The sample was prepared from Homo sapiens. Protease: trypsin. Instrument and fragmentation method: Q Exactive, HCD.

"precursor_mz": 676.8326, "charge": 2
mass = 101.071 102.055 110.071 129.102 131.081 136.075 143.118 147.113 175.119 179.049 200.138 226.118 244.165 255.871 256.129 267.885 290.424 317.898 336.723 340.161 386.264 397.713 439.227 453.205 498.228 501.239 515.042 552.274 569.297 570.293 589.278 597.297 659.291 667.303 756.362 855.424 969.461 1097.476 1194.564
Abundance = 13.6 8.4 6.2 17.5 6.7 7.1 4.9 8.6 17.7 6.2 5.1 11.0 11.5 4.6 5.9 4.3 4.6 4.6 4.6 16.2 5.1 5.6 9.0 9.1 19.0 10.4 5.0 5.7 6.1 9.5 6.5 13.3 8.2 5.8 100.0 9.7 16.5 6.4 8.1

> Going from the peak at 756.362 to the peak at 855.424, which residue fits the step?
The spacing of 99.062 matches valine (V), whose residue mass is 99.068.

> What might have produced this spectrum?
(cam)-TPQNVPASPGGDR (0.85)

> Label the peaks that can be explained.
ion	m/z
imm(Q)	101.071
a1	131.081
y1	175.119
int. PQ	226.118
b2	256.129
int. PQN	340.161
int. PQNV	439.227
b4	498.228
y5	501.239
y12-NH3 2+	589.278
b5	597.297
y8	756.362
y9	855.424
y10	969.461
y12	1194.564

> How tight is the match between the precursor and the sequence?
Expected m/z 676.8313; deviation +1.9 ppm.

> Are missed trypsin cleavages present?
None.

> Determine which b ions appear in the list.
b2, b4 and b5.